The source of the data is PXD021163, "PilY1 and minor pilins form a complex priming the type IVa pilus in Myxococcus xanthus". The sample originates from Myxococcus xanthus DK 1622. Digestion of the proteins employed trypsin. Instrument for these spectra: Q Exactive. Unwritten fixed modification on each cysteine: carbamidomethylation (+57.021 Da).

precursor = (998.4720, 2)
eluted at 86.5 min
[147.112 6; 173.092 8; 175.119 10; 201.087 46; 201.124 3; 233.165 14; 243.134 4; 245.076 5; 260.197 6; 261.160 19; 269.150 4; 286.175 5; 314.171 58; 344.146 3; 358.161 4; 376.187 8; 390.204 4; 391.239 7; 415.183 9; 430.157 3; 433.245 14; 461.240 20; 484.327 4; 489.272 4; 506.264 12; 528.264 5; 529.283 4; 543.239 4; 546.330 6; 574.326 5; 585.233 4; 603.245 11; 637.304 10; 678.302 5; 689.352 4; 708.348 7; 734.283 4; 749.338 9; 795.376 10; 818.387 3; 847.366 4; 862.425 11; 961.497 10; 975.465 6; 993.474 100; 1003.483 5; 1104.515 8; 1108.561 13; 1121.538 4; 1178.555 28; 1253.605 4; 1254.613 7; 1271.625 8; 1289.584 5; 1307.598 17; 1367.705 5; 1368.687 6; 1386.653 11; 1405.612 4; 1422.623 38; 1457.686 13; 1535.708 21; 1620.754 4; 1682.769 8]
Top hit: AELFLDEGQPTSAMDMLK
Confidence: 99%
Elemental formula: C86H138N20O30S2 | Calculated mass: 1994.9329 Da | Precursor mass error: -1.7 ppm | Bonds covered: 15 of 17 | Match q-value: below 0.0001 | Taxon: Myxococcus xanthus | Residues the ladder does not order: A1-E2, P10-T11
Peak identities: 147.112 = y1, 260.197 = y2, 391.239 = y3, 506.264 = y4, 637.304 = y5, 708.348 = y6, 795.376 = y7, 993.474 = y9, 1121.538 = y10, 1178.555 = y11, 1307.598 = y12, 1422.623 = y13, 1535.708 = y14, 1682.769 = y15, 201.087 = b2, 314.171 = b3, 461.240 = b4, 574.326 = b5, 689.352 = b6, 818.387 = b7, 1003.483 = b9, 975.465 = y9-H2O, 1104.515 = y10-NH3, 1289.584 = y12-H2O, 1405.612 = y13-NH3, 173.092 = a2, 286.175 = a3, 433.245 = a4, 546.330 = a5, 233.165 = int LF-CO, 243.134 = int EL, 245.076 = int DE, 261.160 = int LF, 358.161 = int LDE, 376.187 = int FLD, 390.204 = int ELF, 415.183 = int LDEG, 430.157 = int DEGQ, 489.272 = int LFLD, 603.245 = int PTSAMD
Probably co-isolated: GMTSYADYFVIASAETDR [z=2] - 175.119 = y1, 678.302 = y6, 749.338 = y7, 862.425 = y8, 961.497 = y9, 1108.561 = y10, 1271.625 = y11, 1386.653 = y12, 1457.686 = y13, 1620.754 = y14